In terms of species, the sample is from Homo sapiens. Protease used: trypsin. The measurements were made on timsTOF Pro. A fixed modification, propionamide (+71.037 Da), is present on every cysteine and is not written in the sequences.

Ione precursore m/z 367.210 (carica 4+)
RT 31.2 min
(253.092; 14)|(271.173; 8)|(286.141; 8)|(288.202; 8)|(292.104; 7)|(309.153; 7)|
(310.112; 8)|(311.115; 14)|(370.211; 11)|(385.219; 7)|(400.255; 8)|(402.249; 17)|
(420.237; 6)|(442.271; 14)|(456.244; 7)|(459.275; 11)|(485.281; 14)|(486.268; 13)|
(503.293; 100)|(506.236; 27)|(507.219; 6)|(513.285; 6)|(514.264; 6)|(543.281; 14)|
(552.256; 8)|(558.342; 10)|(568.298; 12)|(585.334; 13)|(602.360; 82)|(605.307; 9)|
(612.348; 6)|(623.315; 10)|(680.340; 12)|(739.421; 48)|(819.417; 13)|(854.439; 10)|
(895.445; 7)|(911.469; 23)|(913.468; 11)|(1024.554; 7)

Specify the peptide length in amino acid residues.
13 residues in total.

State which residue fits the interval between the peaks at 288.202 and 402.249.
The distance between the peaks is 114.047, which fits the residue mass of asparagine (N), 114.043.

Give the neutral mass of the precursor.
Take the m/z, subtract 1.00728, multiply what remains by 4, and you get 1464.811 Da.

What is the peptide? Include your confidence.
AIKELGDHVTNLR [confident, 99%]

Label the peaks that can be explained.
253.092 int(DH) | 271.173 y(2)-NH3 | 286.141 int(LGD) | 288.202 y(2) | 310.112 int(GDH) | 370.211 y(6)++ | 385.219 y(3)-NH3 | 402.249 y(3) | 442.271 b(4) | 456.244 y(8)++ | 485.281 y(4)-H2O | 486.268 y(4)-NH3 | 503.293 y(4) | 568.298 y(10)-H2O++ | 585.334 y(5)-NH3 | 602.360 y(5) | 739.421 y(6) | 854.439 y(7) | 911.469 y(8) | 1024.554 y(9)

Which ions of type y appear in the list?
y2, y3, y4, y5, y6, y7, y8 and y9.

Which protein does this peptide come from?
Ferritin heavy chain (FTH1, P02794), residues 145 to 157.

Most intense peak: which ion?
The identity of the m/z 503.293 peak is y(4): the last 4 residues (TNLR), charge 1+.

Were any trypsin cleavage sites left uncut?
Missed cleavage count: 1; located after K3.